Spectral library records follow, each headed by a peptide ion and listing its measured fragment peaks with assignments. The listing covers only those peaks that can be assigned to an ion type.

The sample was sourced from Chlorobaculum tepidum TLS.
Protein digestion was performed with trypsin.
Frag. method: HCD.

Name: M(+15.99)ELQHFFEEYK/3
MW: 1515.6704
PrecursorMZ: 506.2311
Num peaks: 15
310.176 908 y2
390.170 238 b3
406.160 268 FEE internal
421.209 365 y3-H2O
439.220 266 y3
484.899 331 parent-CH4SO+++
500.232 415 y7++
555.254 227 y8-H2O++
555.749 382 y8-NH3++
568.260 363 y4
591.288 237 b5-CH4SO
715.329 999 y5
862.397 790 y6
999.455 226 y7
1000.462 228 y7 iso1
Confidence in the match: near certain, 99%

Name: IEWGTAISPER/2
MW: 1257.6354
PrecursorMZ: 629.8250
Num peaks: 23
201.123 28 IS internal
215.139 480 a2
243.134 381 b2
244.108 73 WG internal
327.146 43 WGT-H2O internal
345.156 60 WGT internal
384.188 161 y3-NH3
401.214 208 y3
406.716 43 y8-H2O++
471.219 39 y4-NH3
488.246 630 y4
499.757 39 y9-H2O++
500.252 40 y9-NH3++
601.331 540 y5
672.368 487 y6
773.416 392 y7
812.427 175 y8-H2O
830.437 951 y8
858.439 58 b8
998.505 108 y9-H2O
1016.516 999 y9
1127.546 58 y10-H2O
1145.560 123 y10
Confidence in the match: near certain, 99%

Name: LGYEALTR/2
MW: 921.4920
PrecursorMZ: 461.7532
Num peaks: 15
193.097 101 GY-CO internal
221.092 57 GY internal
259.140 123 y2-NH3
265.118 101 YE-CO internal
276.166 81 y2
293.114 69 YE internal
350.134 50 GYE internal
372.225 38 y3-NH3
389.252 81 y3
405.207 36 y7++
421.173 77 GYEA internal
571.320 72 y5-H2O
589.330 487 y5
752.394 330 y6
809.415 999 y7
Confidence in the match: near certain, 99%

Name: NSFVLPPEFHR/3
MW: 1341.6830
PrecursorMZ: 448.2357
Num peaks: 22
183.149 101 LP-CO internal
202.082 138 b2
207.112 175 SF-CO internal
211.144 64 LP internal
219.149 240 FV-CO internal
227.102 85 PE internal
235.107 140 SF internal
247.144 144 FV internal
312.177 87 y2
324.155 69 PPE internal
331.140 81 b3-H2O
332.125 79 b3-NH3
334.176 60 SFV internal
343.174 234 y5++
349.152 167 b3
391.701 639 y6++
459.246 295 y3
588.289 201 y4
608.281 58 PPEFH internal
685.341 999 y5
782.398 525 y6
895.480 100 y7
Confidence in the match: near certain, 99%